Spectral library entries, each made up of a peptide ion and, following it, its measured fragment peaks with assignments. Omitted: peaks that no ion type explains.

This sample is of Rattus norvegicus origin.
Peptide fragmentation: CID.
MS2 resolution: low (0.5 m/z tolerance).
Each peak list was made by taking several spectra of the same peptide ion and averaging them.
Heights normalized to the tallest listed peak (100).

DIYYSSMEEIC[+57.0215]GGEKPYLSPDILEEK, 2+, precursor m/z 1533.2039
1949.10 19 <y17+ iso1>
1948.10 17 <y17+>
1930.90 9 <y17-NH3+>
1834.70 24 <y16+>
1674.70 16 <y15+>
1635.40 10 <b14+ iso1>
1634.50 14 <b14+>
1617.90 12 <y14+>
1476.00 73 <y25++>
1431.70 24 <y12+>
1420.60 11 <a12+>
1419.30 24 <y24++>
1337.80 14 <y23++>
1303.60 100 <y11+>
1285.70 18 <y11-H2O+>
1256.30 17 <y22++>
1212.60 12 <y21++>
1043.50 12 <y9+>
931.50 18 <y8+ iso1>
930.40 43 <y8+>
843.60 31 <y7+>
632.50 13 <y5+ iso1>
631.40 29 <y5+>
P(correct): 0.99